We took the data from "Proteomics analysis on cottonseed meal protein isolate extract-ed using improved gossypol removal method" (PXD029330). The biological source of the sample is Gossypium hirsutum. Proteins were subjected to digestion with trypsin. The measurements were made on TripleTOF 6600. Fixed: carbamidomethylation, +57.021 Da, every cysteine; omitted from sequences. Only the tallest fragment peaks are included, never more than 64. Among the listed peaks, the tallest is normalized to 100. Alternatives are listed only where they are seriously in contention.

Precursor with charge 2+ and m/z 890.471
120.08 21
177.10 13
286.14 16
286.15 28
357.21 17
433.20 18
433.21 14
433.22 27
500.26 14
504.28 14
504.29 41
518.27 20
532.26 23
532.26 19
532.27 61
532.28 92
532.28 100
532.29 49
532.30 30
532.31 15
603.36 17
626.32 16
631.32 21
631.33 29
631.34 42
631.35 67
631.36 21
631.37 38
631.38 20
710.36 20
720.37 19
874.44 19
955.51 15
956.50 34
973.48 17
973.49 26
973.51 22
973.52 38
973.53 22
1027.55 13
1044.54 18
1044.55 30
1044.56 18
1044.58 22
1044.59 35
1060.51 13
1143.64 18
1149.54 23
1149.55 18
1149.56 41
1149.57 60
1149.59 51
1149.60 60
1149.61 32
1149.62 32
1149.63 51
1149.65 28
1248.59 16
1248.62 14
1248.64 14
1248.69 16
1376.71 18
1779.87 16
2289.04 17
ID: GDIFVVPANFPVTFVAS
Reliability: 0.55
Could also be: none
Neutral mass: 1778.927 Da
Fragment annotation:
120.08 21 imm F
177.10 13 unassigned
286.14 16 b_3
286.15 28 unassigned
357.21 17 unassigned
433.20 18 unassigned
433.21 14 b_4
433.22 27 unassigned
500.26 14 unassigned
504.28 14 a_5
504.29 41 unassigned
518.27 20 unassigned
532.26 23 unassigned
532.26 19 unassigned
532.27 61 unassigned
532.28 92 b_5
532.28 100 unassigned
532.29 49 unassigned
532.30 30 unassigned
532.31 15 unassigned
603.36 17 unassigned
626.32 16 unassigned
631.32 21 unassigned
631.33 29 unassigned
631.34 42 b_6
631.35 67 unassigned
631.36 21 unassigned
631.37 38 unassigned
631.38 20 unassigned
710.36 20 unassigned
720.37 19 unassigned
874.44 19 unassigned
955.51 15 unassigned
956.50 34 unassigned
973.48 17 unassigned
973.49 26 unassigned
973.51 22 unassigned
973.52 38 unassigned
973.53 22 unassigned
1027.55 13 unassigned
1044.54 18 unassigned
1044.55 30 unassigned
1044.56 18 unassigned
1044.58 22 unassigned
1044.59 35 unassigned
1060.51 13 unassigned
1143.64 18 unassigned
1149.54 23 unassigned
1149.55 18 unassigned
1149.56 41 unassigned
1149.57 60 unassigned
1149.59 51 y_11
1149.60 60 unassigned
1149.61 32 unassigned
1149.62 32 unassigned
1149.63 51 unassigned
1149.65 28 unassigned
1248.59 16 unassigned
1248.62 14 unassigned
1248.64 14 y_12
1248.69 16 unassigned
1376.71 18 unassigned
1779.87 16 unassigned
2289.04 17 unassigned